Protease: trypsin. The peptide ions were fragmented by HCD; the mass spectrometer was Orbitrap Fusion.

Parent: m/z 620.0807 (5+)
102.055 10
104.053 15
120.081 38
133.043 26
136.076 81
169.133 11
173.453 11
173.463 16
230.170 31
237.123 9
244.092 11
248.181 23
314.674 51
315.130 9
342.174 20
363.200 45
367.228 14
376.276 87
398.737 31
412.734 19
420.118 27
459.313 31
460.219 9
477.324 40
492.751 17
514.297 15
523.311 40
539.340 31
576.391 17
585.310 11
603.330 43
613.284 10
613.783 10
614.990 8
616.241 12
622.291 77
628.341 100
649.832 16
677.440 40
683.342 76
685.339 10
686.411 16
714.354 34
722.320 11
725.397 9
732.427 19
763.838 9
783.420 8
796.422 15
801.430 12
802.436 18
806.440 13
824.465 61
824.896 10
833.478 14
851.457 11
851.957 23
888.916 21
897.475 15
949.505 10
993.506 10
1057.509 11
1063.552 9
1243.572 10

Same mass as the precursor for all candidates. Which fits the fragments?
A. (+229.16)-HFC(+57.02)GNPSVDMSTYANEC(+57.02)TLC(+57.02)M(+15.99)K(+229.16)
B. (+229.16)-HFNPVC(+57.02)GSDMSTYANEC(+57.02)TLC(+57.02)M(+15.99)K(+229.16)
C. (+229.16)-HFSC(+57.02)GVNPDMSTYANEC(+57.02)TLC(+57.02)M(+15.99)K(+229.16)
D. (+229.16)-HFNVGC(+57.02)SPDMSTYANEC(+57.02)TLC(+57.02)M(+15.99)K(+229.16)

B

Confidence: firm
What each peak is: 376.276 [y1 +K(+229.16)] | 523.311 [y2 +M(+15.99)] | 683.342 [y3 +C(+57.02)] | 342.174 [y3^2] | 796.422 [y4 +L] | 897.475 [y5 +T] | 1057.509 [y6 +C(+57.02)] | 367.228 [b1 +(+229.16)-H] | 514.297 [b2 +F] | 628.341 [b3 +N] | 314.674 [b3^2] | 725.397 [b4 +P] | 363.200 [b4^2] | 824.465 [b5 +V] | 412.734 [b5^2] | 492.751 [b6^2 +C(+57.02)] | 1243.572 [b9 +GSD] | 622.291 [b9^2] | 459.313 [y2-64] | 732.427 [y4-64] | 833.478 [y5-64] | 993.506 [y6-64] | 613.284 [b9-18^2] | 613.783 [b9-17^2] | 722.320 [b11-18^2] | 244.092 [internal NE] | 315.130 [internal ANE] | 420.118 [internal C(+57.02)GSD] | 616.241 [internal PVC(+57.02)GSD] | 102.055 [Imm-E] | 104.053 [Imm-M] | 120.081 [Imm-F] | 133.043 [Imm-C(cam)] | 136.076 [Imm-Y] | 230.170 [whole tag]